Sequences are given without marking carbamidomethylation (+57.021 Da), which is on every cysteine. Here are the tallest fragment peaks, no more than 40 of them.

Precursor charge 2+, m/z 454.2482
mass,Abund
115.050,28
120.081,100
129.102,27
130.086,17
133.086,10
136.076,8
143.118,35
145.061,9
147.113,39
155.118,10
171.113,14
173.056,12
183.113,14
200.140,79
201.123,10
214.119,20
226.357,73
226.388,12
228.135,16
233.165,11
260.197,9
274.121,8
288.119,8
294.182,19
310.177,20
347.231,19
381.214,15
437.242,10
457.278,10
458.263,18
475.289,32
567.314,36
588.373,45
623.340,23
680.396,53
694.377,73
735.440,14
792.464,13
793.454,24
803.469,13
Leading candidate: [+43.0058]-AVASEIFK, probability 85%
Modifications: carbamylation on the N-terminus
Formula: C41H66N10O13
Bonds covered: 5 of 7
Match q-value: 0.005
Protein: Unconventional myosin-Ic (MYO1C, O00159)
Protein positions: 875-882
Order not fixed by the main ion series: S4-I6
Labelled peaks:
- 115.050: b1
- 120.081: imm F
- 129.102: y1-H2O
- 130.086: y1-NH3
- 147.113: y1
- 214.119: b2
- 288.119: internal ASE
- 294.182: y2
- 623.340: y5
- 694.377: y6
- 793.454: y7

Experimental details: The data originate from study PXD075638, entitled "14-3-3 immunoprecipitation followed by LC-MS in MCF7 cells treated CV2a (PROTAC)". organism=Homo sapiens. Recorded for this sample: strain: MCF7; material: cells; extract: pan-14-3-3 immunoprecipitation. Peptides were generated by digestion with trypsin. For these measurements the instrument was Orbitrap Exploris 480 and fragmentation was done by HCD.